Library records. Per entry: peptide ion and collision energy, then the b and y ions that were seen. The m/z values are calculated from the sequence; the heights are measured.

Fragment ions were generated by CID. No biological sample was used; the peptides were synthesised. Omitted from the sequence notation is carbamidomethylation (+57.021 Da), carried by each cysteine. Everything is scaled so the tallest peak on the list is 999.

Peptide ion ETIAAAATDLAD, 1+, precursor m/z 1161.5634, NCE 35
415.2187 / 13 (b4); 557.2930 / 26 (b6); 605.2777 / 51 (y6); 628.3301 / 128 (b7); 676.3148 / 51 (y7); 729.3777 / 90 (b8); 747.3519 / 77 (y8); 818.3890 / 51 (y9); 844.4047 / 295 (b9); 931.4731 / 13 (y10)
957.4888 / 563 (b10); 1028.5259 / 999 (b11); 1032.5208 / 26 (y11)

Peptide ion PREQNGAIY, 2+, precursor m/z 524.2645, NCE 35
182.0812 / 210 (y1); 254.1611 / 60 (b2); 295.1652 / 280 (y2); 341.6670 / 20 (b6 2+); 377.1855 / 340 (b7 2+); 383.2037 / 70 (b3); 423.2238 / 20 (y4); 433.7276 / 789 (b8 2+); 475.7382 / 40 (y8 2+); 511.2623 / 150 (b4)
625.3052 / 60 (b5); 682.3267 / 50 (b6); 753.3638 / 999 (b7); 866.4479 / 480 (b8); 950.4690 / 10 (y8)

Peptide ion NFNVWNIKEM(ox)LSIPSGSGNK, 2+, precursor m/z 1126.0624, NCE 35
376.1616 / 30 (b3); 405.2092 / 20 (y4); 462.2307 / 60 (y5); 475.2299 / 40 (b4); 480.2614 / 30 (y10 2+); 549.2627 / 30 (y6); 553.7792 / 30 (y11 2+); 618.3005 / 20 (y12 2+); 646.3155 / 999 (y7); 646.8082 / 320 (b10 2+)
661.3093 / 50 (b5); 682.3480 / 10 (y13 2+); 703.3503 / 20 (b11 2+); 738.8900 / 40 (y14 2+); 746.8663 / 10 (b12 2+); 759.3995 / 130 (y8); 775.3522 / 40 (b6); 803.4083 / 110 (b13 2+); 846.4316 / 150 (y9); 851.9347 / 30 (b14 2+)
888.4363 / 250 (b7); 895.4507 / 10 (b15 2+); 923.9614 / 30 (b16 2+); 938.4853 / 80 (y17 2+); 959.5156 / 100 (y10); 967.4775 / 20 (b17 2+); 995.5068 / 120 (y18 2+); 1016.5312 / 40 (b8); 1053.0096 / 80 (b19 2+); 1069.0410 / 50 (y19 2+)
1106.5510 / 100 (y11); 1145.5739 / 30 (b9); 1235.5936 / 110 (y12); 1292.6093 / 30 (b10); 1363.6886 / 140 (y13); 1405.6932 / 90 (b11); 1476.7727 / 30 (y14); 1492.7253 / 40 (b12); 1590.8156 / 100 (y15); 1605.8093 / 300 (b13)
1702.8622 / 30 (b14); 1776.8949 / 60 (y16); 1933.9476 / 20 (b17)

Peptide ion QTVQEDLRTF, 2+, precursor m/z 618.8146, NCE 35
230.1135 / 100 (b2); 267.1339 / 300 (y2); 329.1819 / 90 (b3); 423.2350 / 669 (y3); 454.7273 / 230 (y7 2+); 457.2405 / 70 (b4); 485.7513 / 170 (b8 2+); 504.2614 / 160 (y8 2+); 536.3191 / 999 (y4); 554.7853 / 30 (y9 2+)
586.2831 / 90 (b5); 651.3461 / 519 (y5); 701.3101 / 160 (b6); 780.3887 / 619 (y6); 814.3941 / 50 (b7); 908.4472 / 340 (y7); 970.4952 / 150 (b8); 1007.5156 / 220 (y8); 1071.5430 / 10 (b9); 1108.5634 / 20 (y9)

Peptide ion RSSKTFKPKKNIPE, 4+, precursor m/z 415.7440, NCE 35
148.0604 / 36 (y1); 230.1373 / 36 (b4 2+); 244.1404 / 36 (b2); 245.1132 / 272 (y2); 280.6612 / 54 (b5 2+); 318.5308 / 18 (y8 3+); 331.1725 / 91 (b3); 354.1954 / 54 (b6 2+); 358.1973 / 36 (y3); 364.7187 / 54 (y6 2+)
367.5536 / 109 (y9 3+); 401.2362 / 309 (y10 3+); 418.2429 / 36 (b7 2+); 434.9262 / 73 (b11 3+); 443.9345 / 18 (y11 3+); 459.2674 / 472 (b4); 466.7693 / 454 (b8 2+); 472.2402 / 54 (y4); 472.9452 / 999 (y12 3+); 477.2926 / 109 (y8 2+)
501.9558 / 145 (y13 3+); 504.9718 / 418 (b13 3+); 530.8167 / 73 (b9 2+); 550.8268 / 145 (y9 2+); 560.3151 / 36 (b5); 594.8642 / 36 (b10 2+); 601.3506 / 309 (y10 2+); 651.8857 / 18 (b11 2+); 708.9141 / 36 (y12 2+); 825.4828 / 36 (y7)

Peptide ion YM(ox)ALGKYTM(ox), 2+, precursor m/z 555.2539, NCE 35
166.0532 / 80 (y1); 267.1009 / 40 (y2); 311.1060 / 270 (b2); 382.1431 / 270 (b3); 400.2046 / 10 (y7 2+); 430.1642 / 50 (y3); 472.7310 / 40 (b8 2+); 473.7223 / 90 (y8 2+); 495.2272 / 180 (b4); 615.2807 / 490 (y5)
680.3436 / 40 (b6); 728.3647 / 260 (y6); 799.4019 / 999 (y7); 843.4069 / 60 (b7); 944.4546 / 180 (b8); 946.4373 / 20 (y8)

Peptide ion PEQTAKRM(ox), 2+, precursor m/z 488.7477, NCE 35
166.0532 / 222 (y1); 227.1026 / 721 (b2); 261.1469 / 111 (y4 2+); 322.1544 / 278 (y2); 355.1612 / 500 (b3); 375.7000 / 721 (y6 2+); 406.2247 / 611 (b7 2+); 440.2213 / 943 (y7 2+); 450.2493 / 999 (y3); 456.2089 / 999 (b4)
521.2864 / 444 (y4); 622.3341 / 721 (y5); 655.3409 / 166 (b6); 750.3927 / 777 (y6); 811.4421 / 166 (b7); 879.4353 / 166 (y7)

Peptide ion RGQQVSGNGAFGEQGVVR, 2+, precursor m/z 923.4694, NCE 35
342.1884 / 50 (b3); 373.2558 / 25 (y3); 430.2773 / 100 (y4); 470.2470 / 75 (b4); 558.3358 / 699 (y5); 569.3154 / 150 (b5); 595.7993 / 50 (y12 2+); 639.3153 / 25 (y13 2+); 644.8051 / 25 (b13 2+); 656.3475 / 125 (b6)
687.3784 / 50 (y6); 688.8495 / 375 (y14 2+); 713.3689 / 100 (b7); 737.3451 / 175 (b15 2+); 744.3999 / 175 (y7); 816.9081 / 50 (y16 2+); 827.4119 / 275 (b8); 836.4135 / 75 (b17 2+); 845.4188 / 50 (y17 2+); 884.4333 / 150 (b9)
891.4683 / 425 (y8); 955.4704 / 225 (b10); 962.5054 / 50 (y9); 1019.5269 / 225 (y10); 1102.5388 / 275 (b11); 1133.5698 / 75 (y11); 1159.5603 / 125 (b12); 1190.5913 / 200 (y12); 1277.6233 / 250 (y13); 1288.6029 / 999 (b13)
1376.6917 / 100 (y14); 1416.6615 / 125 (b14); 1473.6830 / 100 (b15); 1504.7502 / 50 (y15); 1572.7513 / 150 (b16); 1632.8088 / 50 (y16); 1671.8197 / 375 (b17); 1689.8303 / 250 (y17)

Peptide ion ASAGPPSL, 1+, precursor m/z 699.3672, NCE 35
316.1867 / 80 (y3); 384.1878 / 30 (b5); 413.2395 / 999 (y4); 470.2609 / 410 (y5); 481.2405 / 40 (b6); 541.2980 / 410 (y6); 568.2725 / 220 (b7); 628.3301 / 30 (y7)

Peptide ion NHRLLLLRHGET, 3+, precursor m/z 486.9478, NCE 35
252.1091 / 50 (b2); 261.1508 / 50 (b4 2+); 317.6928 / 200 (b5 2+); 356.6905 / 83 (y6 2+); 374.2348 / 216 (b6 2+); 408.2102 / 33 (b3); 413.2325 / 100 (y7 2+); 430.7769 / 83 (b7 2+); 443.1885 / 150 (y4); 469.7745 / 649 (y8 2+)
508.8274 / 250 (b8 2+); 521.2943 / 33 (b4); 577.3569 / 266 (b9 2+); 599.2896 / 100 (y5); 604.3671 / 216 (y10 2+); 605.8676 / 133 (b10 2+); 634.3784 / 67 (b5); 670.3889 / 999 (b11 2+); 672.8966 / 83 (y11 2+); 712.3737 / 133 (y6)
747.4624 / 33 (b6); 825.4577 / 83 (y7)

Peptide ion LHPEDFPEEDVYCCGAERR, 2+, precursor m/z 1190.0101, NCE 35
585.7608 / 70 (y9 2+); 592.2725 / 60 (b5); 643.2742 / 20 (y10 2+); 707.7955 / 20 (y11 2+); 739.3409 / 60 (b6); 748.3519 / 10 (y6); 772.3168 / 30 (y12 2+); 820.8432 / 40 (y13 2+); 894.3774 / 999 (y14 2+); 896.3531 / 20 (b14 2+)
951.8909 / 100 (y15 2+); 960.3824 / 30 (b16 2+); 965.4363 / 30 (b8); 1064.9386 / 330 (y17 2+); 1071.4458 / 20 (y8); 1094.4789 / 50 (b9); 1133.4680 / 30 (y18 2+); 1170.5143 / 170 (y9); 1209.5059 / 120 (b10); 1285.5413 / 40 (y10)
1308.5742 / 20 (b11); 1414.5839 / 30 (y11); 1631.6682 / 30 (b13); 1640.6792 / 20 (y13); 1787.7476 / 120 (y14)

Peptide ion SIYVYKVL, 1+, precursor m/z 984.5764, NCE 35
359.2653 / 30 (y3); 364.1867 / 80 (b3); 463.2551 / 110 (b4); 522.3286 / 50 (y4); 621.3970 / 10 (y5); 626.3184 / 110 (b5); 754.4134 / 70 (b6); 784.4603 / 30 (y6); 853.4818 / 999 (b7)

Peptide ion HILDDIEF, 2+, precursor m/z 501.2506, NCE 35
166.0863 / 191 (y1); 240.1343 / 21 (b4 2+); 251.1503 / 170 (b2); 295.1288 / 32 (y2); 297.6477 / 21 (b5 2+); 354.1898 / 32 (b6 2+); 364.2343 / 32 (b3); 418.7111 / 999 (b7 2+); 479.2613 / 202 (b4); 638.2668 / 11 (y5)
707.3723 / 96 (b6); 751.3509 / 563 (y6); 836.4149 / 436 (b7); 864.4349 / 11 (y7)